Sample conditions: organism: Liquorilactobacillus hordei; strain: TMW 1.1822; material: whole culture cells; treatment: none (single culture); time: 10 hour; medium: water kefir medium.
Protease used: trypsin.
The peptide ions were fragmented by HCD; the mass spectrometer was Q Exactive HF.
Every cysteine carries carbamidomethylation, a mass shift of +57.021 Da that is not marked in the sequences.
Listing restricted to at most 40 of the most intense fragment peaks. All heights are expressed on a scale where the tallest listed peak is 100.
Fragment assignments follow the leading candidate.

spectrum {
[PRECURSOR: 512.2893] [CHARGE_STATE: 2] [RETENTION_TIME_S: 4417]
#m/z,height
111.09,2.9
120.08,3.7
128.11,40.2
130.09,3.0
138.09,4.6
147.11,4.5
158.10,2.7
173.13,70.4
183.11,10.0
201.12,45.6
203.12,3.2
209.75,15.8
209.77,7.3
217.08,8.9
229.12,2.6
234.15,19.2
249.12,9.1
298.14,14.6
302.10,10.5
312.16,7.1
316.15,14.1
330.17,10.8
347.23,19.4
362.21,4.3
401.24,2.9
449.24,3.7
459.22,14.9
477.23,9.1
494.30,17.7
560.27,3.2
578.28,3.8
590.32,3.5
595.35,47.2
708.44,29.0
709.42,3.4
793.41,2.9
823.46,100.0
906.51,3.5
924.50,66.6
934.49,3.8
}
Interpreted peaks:
120.08 imm(F)
130.09 y1-17
147.11 y1
173.13 a2
183.11 b2-18
201.12 b2
217.08 internal TD
229.12 internal DI
234.15 y2
249.12 internal TF
298.14 b3-18
312.16 internal TDI-18
316.15 b3
330.17 internal TDI
347.23 y3
362.21 internal ITF
449.24 internal TFLS
494.30 y4
595.35 y5
708.44 y6
823.46 y7
924.50 y8
Interpretation: VTDITFLSK
Confidence in the match: secure, 99%
Molecular formula: C47H78N10O15 | Bond coverage: 8 of 8 | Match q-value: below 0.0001 | Source protein: Lysine--tRNA ligase (lysS, A0A3Q8CDI8) | Taxon: Liquorilactobacillus hordei | Precursor neutral mass: 1022.564 Da